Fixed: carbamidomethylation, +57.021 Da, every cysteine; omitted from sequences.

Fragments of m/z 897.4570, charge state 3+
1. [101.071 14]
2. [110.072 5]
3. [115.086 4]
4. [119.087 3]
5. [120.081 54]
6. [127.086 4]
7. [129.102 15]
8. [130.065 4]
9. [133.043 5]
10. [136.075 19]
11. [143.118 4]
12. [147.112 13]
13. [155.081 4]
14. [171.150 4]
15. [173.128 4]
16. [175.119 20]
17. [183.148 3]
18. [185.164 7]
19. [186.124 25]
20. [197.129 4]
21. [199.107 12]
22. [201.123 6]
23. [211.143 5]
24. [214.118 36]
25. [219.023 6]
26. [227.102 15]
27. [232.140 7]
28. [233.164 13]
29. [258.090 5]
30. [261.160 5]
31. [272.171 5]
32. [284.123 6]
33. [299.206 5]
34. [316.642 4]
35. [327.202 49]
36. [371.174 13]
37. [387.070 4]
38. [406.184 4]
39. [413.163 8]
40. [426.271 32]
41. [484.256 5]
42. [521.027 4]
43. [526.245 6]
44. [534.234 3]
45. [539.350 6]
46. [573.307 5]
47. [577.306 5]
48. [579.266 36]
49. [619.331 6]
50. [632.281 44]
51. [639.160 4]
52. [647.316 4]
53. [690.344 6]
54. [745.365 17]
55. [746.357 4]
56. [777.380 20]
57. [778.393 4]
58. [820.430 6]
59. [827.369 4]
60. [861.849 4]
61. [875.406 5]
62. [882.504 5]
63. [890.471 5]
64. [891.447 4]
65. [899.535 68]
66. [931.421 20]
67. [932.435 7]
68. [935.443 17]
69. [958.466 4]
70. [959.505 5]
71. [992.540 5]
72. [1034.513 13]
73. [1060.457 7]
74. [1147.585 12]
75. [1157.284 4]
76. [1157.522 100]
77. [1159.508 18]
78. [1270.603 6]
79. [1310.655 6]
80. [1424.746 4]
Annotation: 101.071 -> imm(Q); 120.081 -> imm(F); 133.043 -> imm(C(cam)); 175.119 -> y1; 183.148 -> LP-CO internal; 186.124 -> a2; 199.107 -> PE-CO internal; 211.143 -> LP internal; 214.118 -> b2; 227.102 -> PE internal; 233.164 -> FL-CO internal; 261.160 -> FL internal; 284.123 -> PEG internal; 299.206 -> a3; 316.642 -> y5^2+; 327.202 -> b3; 406.184 -> y3; 413.163 -> PEGE internal; 426.271 -> b4; 526.245 -> PEGEL internal; 539.350 -> b5; 579.266 -> y10^2+; 632.281 -> y5; 745.365 -> y6; 891.447 -> precursor-NH3^3+; 931.421 -> y8; 1060.457 -> y9; 1157.522 -> y10; 1270.603 -> y11
Call: NVLVIGTTGSQTTFLPEGELPECAR at M+1 (0.90)
PTMs: only the fixed ones
Monoisotopic mass: 2688.3429 Da
Order not shown by the fragments: N1-V2, G6-F14, G18-E19, P21-E22, C23-A24

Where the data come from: The sample analysed here came from Homo sapiens. Experimental condition: strain: primary erythroid progenitor (CFU-E) cells; material: whole cell lysate; clinical group: healthy donor; treatment: unstimulated, growth factor deprived; method: label-free LC-MS/MS, Q Exactive. The protease here was trypsin. Fragmentation = HCD.